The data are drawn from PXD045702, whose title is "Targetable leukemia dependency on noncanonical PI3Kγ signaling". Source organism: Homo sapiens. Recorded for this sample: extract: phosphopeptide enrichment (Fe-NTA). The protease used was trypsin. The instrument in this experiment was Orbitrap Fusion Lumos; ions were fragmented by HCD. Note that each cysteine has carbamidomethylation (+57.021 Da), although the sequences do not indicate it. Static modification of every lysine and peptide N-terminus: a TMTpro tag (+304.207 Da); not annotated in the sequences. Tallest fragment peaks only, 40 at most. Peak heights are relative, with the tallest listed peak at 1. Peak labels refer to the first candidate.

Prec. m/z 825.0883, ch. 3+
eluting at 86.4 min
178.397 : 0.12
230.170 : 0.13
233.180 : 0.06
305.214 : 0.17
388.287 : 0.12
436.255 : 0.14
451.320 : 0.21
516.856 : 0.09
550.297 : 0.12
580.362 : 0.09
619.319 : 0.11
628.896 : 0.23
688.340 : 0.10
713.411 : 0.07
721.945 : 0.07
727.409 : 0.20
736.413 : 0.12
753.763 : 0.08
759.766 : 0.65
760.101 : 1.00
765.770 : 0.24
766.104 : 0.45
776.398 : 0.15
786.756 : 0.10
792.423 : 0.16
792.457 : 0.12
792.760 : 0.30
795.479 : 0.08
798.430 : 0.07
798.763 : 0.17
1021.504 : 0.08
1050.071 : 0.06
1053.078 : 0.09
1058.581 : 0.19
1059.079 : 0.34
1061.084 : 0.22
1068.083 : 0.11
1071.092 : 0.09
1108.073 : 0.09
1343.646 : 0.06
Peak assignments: 305.214 [intact tag], 436.255 [b1], 451.320 [y1], 550.297 [b2], 580.362 [y2], 619.319 [b3-H3PO4], 628.896 [y5 2+], 721.945 [y7 2+], 776.398 [b8-H3PO4 2+], 792.423 [precursor-H3PO4 3+], 792.760 [precursor-H3PO4 3+ isotope], 795.479 [y8 2+]
Suggested sequence: MNS(+79.97)S(+79.97)FSVKPFEK, probability 98%
Modified residues: phosphorylation on S3 and phosphorylation on S4
Explained intensity: 26%
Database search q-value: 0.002
Neutral mass: 2472.243 Da